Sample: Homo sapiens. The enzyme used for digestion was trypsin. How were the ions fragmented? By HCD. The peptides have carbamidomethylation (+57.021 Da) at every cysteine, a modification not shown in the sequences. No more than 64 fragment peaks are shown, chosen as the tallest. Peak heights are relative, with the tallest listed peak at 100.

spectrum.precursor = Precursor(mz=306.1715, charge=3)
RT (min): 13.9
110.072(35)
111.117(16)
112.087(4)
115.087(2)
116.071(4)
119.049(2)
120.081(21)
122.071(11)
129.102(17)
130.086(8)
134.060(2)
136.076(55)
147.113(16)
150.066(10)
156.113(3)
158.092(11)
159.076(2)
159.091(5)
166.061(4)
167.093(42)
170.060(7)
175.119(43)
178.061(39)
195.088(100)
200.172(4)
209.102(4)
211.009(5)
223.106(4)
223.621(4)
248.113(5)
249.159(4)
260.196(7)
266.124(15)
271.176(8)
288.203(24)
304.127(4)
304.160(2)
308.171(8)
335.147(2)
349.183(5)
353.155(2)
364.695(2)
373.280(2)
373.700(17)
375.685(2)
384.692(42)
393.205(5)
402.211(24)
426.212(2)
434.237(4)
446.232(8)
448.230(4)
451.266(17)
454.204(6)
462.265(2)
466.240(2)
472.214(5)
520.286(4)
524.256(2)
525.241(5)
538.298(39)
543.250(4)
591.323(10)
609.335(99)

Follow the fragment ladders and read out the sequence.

The precursor's neutral mass is 915.493 Da, given m/z 306.1715 and charge 3+.

y ladder, read from the C-terminal end, beginning with water plus a proton (19.018):
y1 175.119: +156.101 = R
y2 288.203: +113.084 = L/I
y3 451.266: +163.063 = Y
y4 538.298: +87.032 = S
y5 609.335: +71.037 = A
Subtract the last y ion from the whole peptide (MH+): 307.16 = residues not identified by this step

b ladder, starting at 1.007 for a proton, read from the N-terminus:
b? 308.171: +307.164 = residues not identified by this step
b? 466.240: +158.069 = a gap consistent with A + S, or G + T
Step from the final b ion to the whole peptide (MH+ - H2O): 432.25 = residues not identified by this step

Together the steps give (307.164 Da)ASYLR, with each open stretch written as its mass. Mass does not tell L from I, so L stands for either.

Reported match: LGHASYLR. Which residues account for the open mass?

Gap 307.164 -> LGH (307.164)
Whole peptide: calculated 915.493 Da, measured 915.493.

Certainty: very high
Assigned peaks: 110.072 (imm H), 112.087 (imm R-NH3), 136.076 (imm Y), 158.092 (y1-NH3), 159.076 (internal AS), 167.093 (internal GH-CO), 175.119 (y1), 195.088 (internal GH), 209.102 (internal HA), 266.124 (internal GHA), 271.176 (y2-NH3), 288.203 (y2), 308.171 (b3), 353.155 (internal GHAS), 364.695 (y6-H2O++), 373.700 (y6++), 393.205 (y7-H2O++), 402.211 (y7++), 434.237 (y3-NH3), 448.230 (b5-H2O), 451.266 (y3), 466.240 (b5), 520.286 (y4-H2O), 538.298 (y4), 591.323 (y5-H2O), 609.335 (y5)